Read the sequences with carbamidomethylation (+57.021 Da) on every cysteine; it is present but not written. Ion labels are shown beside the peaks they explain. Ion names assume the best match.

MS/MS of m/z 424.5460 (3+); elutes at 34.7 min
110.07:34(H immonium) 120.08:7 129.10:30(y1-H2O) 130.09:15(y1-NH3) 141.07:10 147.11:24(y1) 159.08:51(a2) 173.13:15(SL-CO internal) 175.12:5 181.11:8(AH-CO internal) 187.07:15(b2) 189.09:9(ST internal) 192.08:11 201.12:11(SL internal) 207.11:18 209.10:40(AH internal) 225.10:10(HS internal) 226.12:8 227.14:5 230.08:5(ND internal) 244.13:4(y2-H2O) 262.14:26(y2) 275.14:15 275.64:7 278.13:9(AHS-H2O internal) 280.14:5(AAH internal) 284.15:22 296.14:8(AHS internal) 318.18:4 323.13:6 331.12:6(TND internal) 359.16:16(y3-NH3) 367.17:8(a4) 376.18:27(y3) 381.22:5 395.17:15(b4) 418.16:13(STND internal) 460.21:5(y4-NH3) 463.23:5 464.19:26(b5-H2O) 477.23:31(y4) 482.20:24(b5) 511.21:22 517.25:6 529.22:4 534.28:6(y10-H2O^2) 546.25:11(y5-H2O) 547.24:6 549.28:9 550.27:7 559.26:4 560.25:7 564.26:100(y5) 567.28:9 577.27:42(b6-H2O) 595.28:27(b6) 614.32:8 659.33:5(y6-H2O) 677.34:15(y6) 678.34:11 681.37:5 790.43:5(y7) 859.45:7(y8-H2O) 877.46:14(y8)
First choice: N[+0.9840]AAHSLLSTNDK
Confidence: 99%
Other possibilities: -
Chemical formula: C52H86N16O21
Mass error: +0.6 ppm
Observed mass: 1270.616 Da
Residues the ladder does not order: N1-A2, A3-H4

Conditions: Species sampled: Homo sapiens. Peptides were fragmented with HCD.